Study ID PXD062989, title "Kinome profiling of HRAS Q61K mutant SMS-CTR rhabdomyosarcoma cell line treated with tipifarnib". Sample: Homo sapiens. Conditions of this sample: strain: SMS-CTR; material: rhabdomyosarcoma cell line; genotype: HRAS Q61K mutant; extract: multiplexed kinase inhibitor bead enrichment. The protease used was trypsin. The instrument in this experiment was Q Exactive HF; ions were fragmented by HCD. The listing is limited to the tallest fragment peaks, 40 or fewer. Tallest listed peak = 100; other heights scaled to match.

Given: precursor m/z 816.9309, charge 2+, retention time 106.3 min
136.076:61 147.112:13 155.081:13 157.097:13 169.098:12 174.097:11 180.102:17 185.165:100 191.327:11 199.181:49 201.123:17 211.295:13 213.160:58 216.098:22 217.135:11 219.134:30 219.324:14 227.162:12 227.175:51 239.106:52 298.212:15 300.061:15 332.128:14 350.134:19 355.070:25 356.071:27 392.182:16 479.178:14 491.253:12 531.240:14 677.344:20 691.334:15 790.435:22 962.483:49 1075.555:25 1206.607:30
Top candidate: LLAEMLGDLSDSQLK
Chance of being right: 99%
Other candidates: none close
Modified residues: none
Elemental formula: C70H121N17O25S
Mass error: +2.0 ppm
Explained intensity: 32%
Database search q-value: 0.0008
From protein: Eukaryotic translation initiation factor 3 subunit K (EIF3K, Q9UBQ5)
Position in protein: 157-171
Neutral mass: 1631.847 Da
Cleavage: one end was not made by the enzyme
Residues the ladder does not order: G7-D8, S10-L14
Interpreted peaks:
- y1, 147.112
- a2, 199.181
- b2, 227.175
- b3, 298.212
- int AEM, 332.128
- y6, 677.344
- y7, 790.435
- y9, 962.483
- y10, 1075.555
- y11, 1206.607